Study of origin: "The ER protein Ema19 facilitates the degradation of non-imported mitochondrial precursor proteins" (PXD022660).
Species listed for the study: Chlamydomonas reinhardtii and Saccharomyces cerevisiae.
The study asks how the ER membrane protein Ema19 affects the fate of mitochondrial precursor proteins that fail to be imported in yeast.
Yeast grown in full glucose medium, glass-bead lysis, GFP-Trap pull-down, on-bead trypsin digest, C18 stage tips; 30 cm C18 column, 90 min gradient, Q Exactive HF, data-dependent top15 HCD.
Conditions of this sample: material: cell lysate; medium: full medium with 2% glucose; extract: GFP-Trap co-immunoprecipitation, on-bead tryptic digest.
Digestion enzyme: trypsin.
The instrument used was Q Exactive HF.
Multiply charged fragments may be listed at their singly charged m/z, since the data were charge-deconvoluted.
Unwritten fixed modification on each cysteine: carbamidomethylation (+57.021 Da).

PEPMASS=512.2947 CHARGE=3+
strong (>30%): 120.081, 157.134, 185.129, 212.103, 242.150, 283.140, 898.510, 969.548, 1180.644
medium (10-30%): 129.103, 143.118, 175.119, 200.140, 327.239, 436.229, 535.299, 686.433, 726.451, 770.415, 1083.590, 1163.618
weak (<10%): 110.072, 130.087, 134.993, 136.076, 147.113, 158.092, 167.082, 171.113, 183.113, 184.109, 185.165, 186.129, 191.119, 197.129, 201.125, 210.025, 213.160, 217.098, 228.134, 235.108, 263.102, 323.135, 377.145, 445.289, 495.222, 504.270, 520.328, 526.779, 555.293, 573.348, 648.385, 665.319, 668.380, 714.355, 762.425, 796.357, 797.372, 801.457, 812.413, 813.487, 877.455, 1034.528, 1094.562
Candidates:
#1 AIGLPNAPDLQAARK: 99%
Mods: none; Formula: C67H115N21O20; Theoretical neutral mass: 1533.8627 Da; Precursor error: -0.3 ppm; Bond coverage: 11 of 14; Neutral mass: 1533.862 Da; Order taken from the database: A1-I2, A12-R14
Peaks accounted for:
129.103: y1-18
130.087: y1-17
143.118: IG-28 internal
147.113: y1
157.134: a2
171.113: IG internal
184.109: PN-28 internal
185.129: b2
212.103: PN internal
242.150: b3
283.140: PNA internal
445.289: y4
495.222: PNAPD internal
573.348: y5
686.433: y6
801.457: y7
898.510: y8
969.548: y9
1083.590: y10
1163.618: y11-17
1180.644: y11